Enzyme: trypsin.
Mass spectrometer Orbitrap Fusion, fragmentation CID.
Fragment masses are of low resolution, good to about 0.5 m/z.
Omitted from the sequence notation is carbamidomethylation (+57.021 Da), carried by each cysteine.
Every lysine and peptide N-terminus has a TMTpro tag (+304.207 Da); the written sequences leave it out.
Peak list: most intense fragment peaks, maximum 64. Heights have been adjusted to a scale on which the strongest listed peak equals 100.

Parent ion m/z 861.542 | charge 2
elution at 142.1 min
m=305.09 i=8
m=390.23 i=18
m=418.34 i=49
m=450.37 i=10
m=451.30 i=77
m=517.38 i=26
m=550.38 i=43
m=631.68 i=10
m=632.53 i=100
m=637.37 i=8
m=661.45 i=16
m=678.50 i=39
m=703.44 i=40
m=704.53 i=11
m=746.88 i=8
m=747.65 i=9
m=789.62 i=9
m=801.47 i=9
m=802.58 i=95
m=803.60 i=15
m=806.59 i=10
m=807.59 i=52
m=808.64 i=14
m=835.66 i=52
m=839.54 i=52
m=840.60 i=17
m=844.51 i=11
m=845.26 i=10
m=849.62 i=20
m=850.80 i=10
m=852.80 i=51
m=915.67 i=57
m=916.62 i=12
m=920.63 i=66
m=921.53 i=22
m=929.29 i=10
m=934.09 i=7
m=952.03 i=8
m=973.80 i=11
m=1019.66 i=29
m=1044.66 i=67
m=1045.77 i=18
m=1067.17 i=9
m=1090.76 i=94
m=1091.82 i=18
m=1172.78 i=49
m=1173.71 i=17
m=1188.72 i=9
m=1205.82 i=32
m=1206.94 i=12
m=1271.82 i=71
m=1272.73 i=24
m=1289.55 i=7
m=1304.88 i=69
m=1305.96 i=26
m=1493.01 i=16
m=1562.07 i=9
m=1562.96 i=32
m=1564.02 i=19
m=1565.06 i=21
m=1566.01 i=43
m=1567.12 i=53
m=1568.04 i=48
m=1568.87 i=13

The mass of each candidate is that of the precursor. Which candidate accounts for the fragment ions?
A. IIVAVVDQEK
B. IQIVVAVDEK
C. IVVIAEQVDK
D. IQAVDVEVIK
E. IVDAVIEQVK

E fits best. Compare the matched b and y ions: 4 for A, 4 for B, 7 for C, 4 for D and 18 for E.

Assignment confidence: 0.99
Interpreted peaks:
| m/z | ion |
|---|---|
| 451.30 | y1+ |
| 550.38 | y2+ |
| 678.50 | y3+ |
| 807.59 | y4+ |
| 920.63 | y5+ |
| 1019.66 | y6+ |
| 1090.76 | y7+ |
| 1205.82 | y8+ |
| 1304.88 | y9+ |
| 418.34 | b1+ |
| 517.38 | b2+ |
| 632.53 | b3+ |
| 703.44 | b4+ |
| 802.58 | b5+ |
| 915.67 | b6+ |
| 1044.66 | b7+ |
| 1172.78 | b8+ |
| 1271.82 | b9+ |
| 661.45 | y3-NH3+ |
| 789.62 | y4-H2O+ |
| 1188.72 | y8-NH3+ |
| 390.23 | a1+ |
| 852.80 | precursor-H2O++ |
| 704.53 | b4+ isotope |
| 803.60 | b5+ isotope |
| 808.64 | y4+ isotope |
| 916.62 | b6+ isotope |
| 921.53 | y5+ isotope |
| 1045.77 | b7+ isotope |
| 1091.82 | y7+ isotope |
| 1173.71 | b8+ isotope |
| 1206.94 | y8+ isotope |
| 1272.73 | b9+ isotope |
| 1305.96 | y9+ isotope |